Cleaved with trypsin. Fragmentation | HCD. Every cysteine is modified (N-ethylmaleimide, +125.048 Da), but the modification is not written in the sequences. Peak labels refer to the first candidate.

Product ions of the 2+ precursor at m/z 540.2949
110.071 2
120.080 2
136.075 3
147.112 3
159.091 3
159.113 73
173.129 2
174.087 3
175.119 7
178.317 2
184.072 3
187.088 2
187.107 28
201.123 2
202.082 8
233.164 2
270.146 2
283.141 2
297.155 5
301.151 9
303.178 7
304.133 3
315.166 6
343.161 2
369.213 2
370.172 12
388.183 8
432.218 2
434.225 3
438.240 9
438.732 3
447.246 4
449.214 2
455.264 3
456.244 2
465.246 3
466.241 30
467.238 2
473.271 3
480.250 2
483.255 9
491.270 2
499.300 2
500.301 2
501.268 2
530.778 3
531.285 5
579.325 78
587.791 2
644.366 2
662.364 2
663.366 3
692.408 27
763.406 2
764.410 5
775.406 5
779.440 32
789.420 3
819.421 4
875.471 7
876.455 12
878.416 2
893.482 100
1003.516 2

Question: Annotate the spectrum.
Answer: 136.075: imm Y, 159.113: a2, 173.129: internal-SI-28, 174.087: internal-NS-28, 175.119: y1, 184.072: internal-NS-18, 187.107: b2, 201.123: internal-SI, 202.082: internal-NS, 283.141: b3-18, 297.155: internal-NSI-18, 301.151: b3, 303.178: y2, 315.166: internal-NSI, 370.172: b4-18, 388.183: b4, 438.240: y7-18^2, 438.732: y7-17^2, 447.246: y7^2, 449.214: y3-17, 466.241: y3, 473.271: a5, 483.255: b5-18, 501.268: b5, 531.285: precursor-18^2, 579.325: y4, 692.408: y5, 779.440: y6, 875.471: y7-18, 876.455: y7-17, 893.482: y7

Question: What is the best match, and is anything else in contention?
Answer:
- SVNSILYQR [high, 99%]

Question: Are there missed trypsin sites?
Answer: Zero.

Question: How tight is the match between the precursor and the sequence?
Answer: From the calculated m/z, 540.2958, an error of -1.7 ppm follows.

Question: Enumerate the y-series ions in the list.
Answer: y1, y2, y3, y4, y5, y6 and y7.

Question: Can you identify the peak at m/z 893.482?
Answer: mz=893.482; ion=y7; description=the last 7 residues (NSILYQR), charge 1+